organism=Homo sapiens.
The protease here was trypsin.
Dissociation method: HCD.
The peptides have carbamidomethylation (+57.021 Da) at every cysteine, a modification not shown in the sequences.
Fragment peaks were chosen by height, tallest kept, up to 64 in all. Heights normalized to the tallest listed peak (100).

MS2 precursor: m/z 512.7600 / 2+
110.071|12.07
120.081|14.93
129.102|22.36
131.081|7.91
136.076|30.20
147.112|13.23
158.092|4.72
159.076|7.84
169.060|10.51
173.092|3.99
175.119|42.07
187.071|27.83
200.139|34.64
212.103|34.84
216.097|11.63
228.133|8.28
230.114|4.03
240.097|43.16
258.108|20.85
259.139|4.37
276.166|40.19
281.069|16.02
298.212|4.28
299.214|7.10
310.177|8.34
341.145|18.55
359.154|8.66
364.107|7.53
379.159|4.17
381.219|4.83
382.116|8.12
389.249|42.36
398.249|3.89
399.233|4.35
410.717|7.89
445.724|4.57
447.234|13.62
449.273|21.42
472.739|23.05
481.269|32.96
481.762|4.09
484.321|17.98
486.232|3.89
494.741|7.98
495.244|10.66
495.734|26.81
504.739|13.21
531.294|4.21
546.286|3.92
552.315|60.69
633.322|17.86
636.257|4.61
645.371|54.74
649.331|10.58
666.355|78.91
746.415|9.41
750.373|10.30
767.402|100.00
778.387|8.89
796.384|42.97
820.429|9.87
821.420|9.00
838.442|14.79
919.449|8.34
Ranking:
1. (ac)-GSATNYITR (prob. 90%)
Calculated monoisotopic mass: 1023.4985 Da
Matched intensity: 54%
Source protein: Pescadillo homolog (PES1, O00541)
Position in protein: 12-20
Ion assignments: 767.40 y6; 666.36 y5; 552.32 y4; 240.10 b3-18; 389.25 y3; 175.12 y1; 276.17 y2; 136.08 imm(Y); 187.07 b2; 258.11 b3; 341.15 b4-18; 838.44 y7; 216.10 internal TN; 649.33 y5-17; 169.06 b2-18; 750.37 y6-17; 820.43 y7-18; 821.42 y7-17; 359.15 b4; 410.72 y7-18^2; 159.08 a2; 158.09 y1-17; 636.26 b6; 259.14 y2-17; 379.16 internal TNY; 230.11 a3; 173.09 internal AT